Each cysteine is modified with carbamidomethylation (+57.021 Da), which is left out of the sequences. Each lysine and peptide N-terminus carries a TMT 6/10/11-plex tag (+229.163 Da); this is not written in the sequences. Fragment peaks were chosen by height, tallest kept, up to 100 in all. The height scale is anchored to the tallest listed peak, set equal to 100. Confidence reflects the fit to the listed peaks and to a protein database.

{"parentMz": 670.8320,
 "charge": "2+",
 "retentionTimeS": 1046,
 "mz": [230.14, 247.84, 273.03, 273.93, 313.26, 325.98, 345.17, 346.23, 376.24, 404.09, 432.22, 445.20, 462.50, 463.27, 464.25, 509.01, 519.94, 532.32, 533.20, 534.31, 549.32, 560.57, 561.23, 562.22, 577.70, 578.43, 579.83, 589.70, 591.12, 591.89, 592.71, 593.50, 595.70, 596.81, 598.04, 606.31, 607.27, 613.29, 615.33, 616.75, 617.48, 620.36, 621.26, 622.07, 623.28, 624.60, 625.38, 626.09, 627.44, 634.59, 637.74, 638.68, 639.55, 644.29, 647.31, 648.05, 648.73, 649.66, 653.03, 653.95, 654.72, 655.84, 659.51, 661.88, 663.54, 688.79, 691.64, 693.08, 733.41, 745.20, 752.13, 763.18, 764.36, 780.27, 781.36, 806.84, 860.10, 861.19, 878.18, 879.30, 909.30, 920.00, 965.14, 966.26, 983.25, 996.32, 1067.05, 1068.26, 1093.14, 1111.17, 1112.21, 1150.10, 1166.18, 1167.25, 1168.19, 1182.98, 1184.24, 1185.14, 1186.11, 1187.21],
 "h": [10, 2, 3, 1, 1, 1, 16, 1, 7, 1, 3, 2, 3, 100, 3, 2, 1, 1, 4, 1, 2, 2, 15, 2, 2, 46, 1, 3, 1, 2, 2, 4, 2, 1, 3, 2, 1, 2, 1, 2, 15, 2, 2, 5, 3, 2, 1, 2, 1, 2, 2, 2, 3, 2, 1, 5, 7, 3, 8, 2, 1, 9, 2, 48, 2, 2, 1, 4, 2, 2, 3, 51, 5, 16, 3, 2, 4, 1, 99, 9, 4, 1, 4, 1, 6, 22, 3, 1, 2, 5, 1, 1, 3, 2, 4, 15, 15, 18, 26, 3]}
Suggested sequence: DSESDDSK (confidence 99%)
Mods: only the fixed ones
Theoretical neutral mass: 1339.6509 Da
Error: -1.1 ppm
Explained intensity: 62%
Bond coverage: 6 of 7
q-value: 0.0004
Protein's organism: Mus musculus
Neutral mass: 1339.649 Da
Cleavage: one end was not made by the enzyme
Residues whose order the peaks leave open: S4-D5
Assignments: 345.17 (b1), 376.24 (y1), 432.22 (b2), 463.27 (y2), 464.25 (y2 M+1), 533.20 (a3), 561.23 (b3), 562.22 (b3 M+1), 578.43 (y3), 661.88 (p-H2O(2+)), 763.18 (b5), 764.36 (b5 M+1), 780.27 (y5), 781.36 (y5 M+1), 878.18 (b6), 879.30 (b6 M+1), 909.30 (y6), 996.32 (y7)

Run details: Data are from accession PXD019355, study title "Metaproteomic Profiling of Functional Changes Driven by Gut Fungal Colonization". The analysed material came from Mus musculus. Protein cleavage by trypsin. How were the spectra acquired? On Orbitrap Fusion Lumos, using CID. Low-resolution MS/MS; allow 0.5 m/z on fragment masses.